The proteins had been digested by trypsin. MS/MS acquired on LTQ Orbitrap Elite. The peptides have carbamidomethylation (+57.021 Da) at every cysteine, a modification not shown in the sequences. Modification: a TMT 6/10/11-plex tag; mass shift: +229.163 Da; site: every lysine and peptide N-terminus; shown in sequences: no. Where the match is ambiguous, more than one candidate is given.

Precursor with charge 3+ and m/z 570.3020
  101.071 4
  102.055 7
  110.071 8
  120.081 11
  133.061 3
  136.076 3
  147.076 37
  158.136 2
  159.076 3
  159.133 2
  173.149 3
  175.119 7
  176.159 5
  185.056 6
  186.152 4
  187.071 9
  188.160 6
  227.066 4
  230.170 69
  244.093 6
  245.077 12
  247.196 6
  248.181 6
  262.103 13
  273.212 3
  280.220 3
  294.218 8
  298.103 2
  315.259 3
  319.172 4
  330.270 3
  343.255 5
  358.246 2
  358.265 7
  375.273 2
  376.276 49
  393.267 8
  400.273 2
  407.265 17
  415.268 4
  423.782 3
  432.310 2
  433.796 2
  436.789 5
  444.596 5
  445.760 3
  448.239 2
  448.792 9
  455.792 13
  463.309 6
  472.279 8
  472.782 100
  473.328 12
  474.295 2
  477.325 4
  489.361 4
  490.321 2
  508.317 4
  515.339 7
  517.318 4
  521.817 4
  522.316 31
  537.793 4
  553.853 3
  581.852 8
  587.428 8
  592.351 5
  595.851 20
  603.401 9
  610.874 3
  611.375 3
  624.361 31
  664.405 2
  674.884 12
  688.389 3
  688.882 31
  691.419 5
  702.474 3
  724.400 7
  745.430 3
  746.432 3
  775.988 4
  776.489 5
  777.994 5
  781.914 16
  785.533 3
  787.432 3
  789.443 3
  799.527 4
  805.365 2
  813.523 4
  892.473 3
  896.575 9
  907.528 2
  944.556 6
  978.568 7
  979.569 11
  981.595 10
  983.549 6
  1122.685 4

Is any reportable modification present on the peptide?
No modification to report.

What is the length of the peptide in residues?
Its length is 11 residues.

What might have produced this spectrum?
KQNDVFGEADQ, 99%

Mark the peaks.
{"imm Q": 101.071, "imm E": 102.055, "imm F": 120.081, "y1": 147.076, "cleaved tag": 230.170, "y2-H2O": 244.093, "y2-NH3": 245.077, "y2": 262.103, "b1++": 294.218, "b2++": 358.246, "b3++": 415.268, "b4++": 472.782, "b5++": 522.316, "b1": 587.428, "b6++": 595.851, "b7++": 624.361, "b8++": 688.882, "b9++": 724.400, "b10++": 781.914, "b4": 944.556}

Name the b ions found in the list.
b1, b2, b3, b4, b5, b6, b7, b8, b9 and b10.

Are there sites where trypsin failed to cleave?
1; cleavage was missed after K1.

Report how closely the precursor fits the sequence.
The calculated m/z equals 570.3017; accordingly, the error equals +0.5 ppm.